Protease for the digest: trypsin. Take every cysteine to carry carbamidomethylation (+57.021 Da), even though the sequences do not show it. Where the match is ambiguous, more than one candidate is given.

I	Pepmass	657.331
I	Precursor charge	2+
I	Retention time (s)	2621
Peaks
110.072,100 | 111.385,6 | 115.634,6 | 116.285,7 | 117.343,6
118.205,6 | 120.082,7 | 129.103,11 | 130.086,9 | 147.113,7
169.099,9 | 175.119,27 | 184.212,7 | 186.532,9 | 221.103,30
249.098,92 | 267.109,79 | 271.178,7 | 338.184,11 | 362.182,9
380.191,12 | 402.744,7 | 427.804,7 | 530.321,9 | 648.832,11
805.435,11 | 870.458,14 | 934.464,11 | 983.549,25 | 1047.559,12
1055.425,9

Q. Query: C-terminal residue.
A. That is arginine (R).

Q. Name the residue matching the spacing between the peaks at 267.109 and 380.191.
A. The gap is 113.082, which matches leucine or isoleucine (L/I), residue mass 113.084.

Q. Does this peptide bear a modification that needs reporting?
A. Yes, the peptide carries oxidation on M5.

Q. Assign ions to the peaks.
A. y1+ = 175.119 | y4+ = 530.321 | y6+ = 805.435 | y7+ = 934.464 | y8+ = 1047.559 | b2+ = 267.109 | b3+ = 380.191 | y2-NH3+ = 271.178 | y8-CH4SO+ = 983.549 | b2-H2O+ = 249.098 | b3-H2O+ = 362.182 | Imm-H = 110.072

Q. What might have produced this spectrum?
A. {"EHLEM[Oxidation]QELLR": "confident, 99%"}

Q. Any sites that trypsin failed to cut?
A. Zero.